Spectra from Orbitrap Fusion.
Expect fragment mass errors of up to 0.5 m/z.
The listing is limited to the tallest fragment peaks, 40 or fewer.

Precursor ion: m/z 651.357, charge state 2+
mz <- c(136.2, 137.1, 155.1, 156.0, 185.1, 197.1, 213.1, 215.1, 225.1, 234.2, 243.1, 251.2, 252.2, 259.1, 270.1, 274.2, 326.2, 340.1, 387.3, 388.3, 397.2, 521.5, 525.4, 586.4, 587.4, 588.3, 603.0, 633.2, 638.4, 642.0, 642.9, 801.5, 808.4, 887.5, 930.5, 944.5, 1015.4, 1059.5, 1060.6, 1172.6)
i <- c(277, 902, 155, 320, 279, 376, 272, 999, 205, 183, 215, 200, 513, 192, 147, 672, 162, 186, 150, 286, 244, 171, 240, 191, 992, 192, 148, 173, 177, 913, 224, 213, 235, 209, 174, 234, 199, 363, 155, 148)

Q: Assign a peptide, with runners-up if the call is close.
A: EIEEYIHK[Label:13C(6)15N(2)]PK[Label:13C(6)15N(2)]
Est. probability: 99%
Not ruled out: -

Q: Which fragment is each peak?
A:
136.2,immonium Y
137.1,y_1-H2O
155.1,y_1
215.1,a_2
225.1,b_2-H2O
234.2,y_2-H2O
243.1,b_2
252.2,y_2
388.3,y_3
521.5,y_8-H2O²⁺
525.4,y_4
638.4,y_5
642.0,parent-H2O²⁺
801.5,y_6
930.5,y_7
1059.5,y_8
1060.6,y_8+i
1172.6,y_9

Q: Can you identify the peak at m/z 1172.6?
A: m/z 1172.6 is assigned as y_9, that is, the last 9 residues (IEEYIHKPK), charge 1+.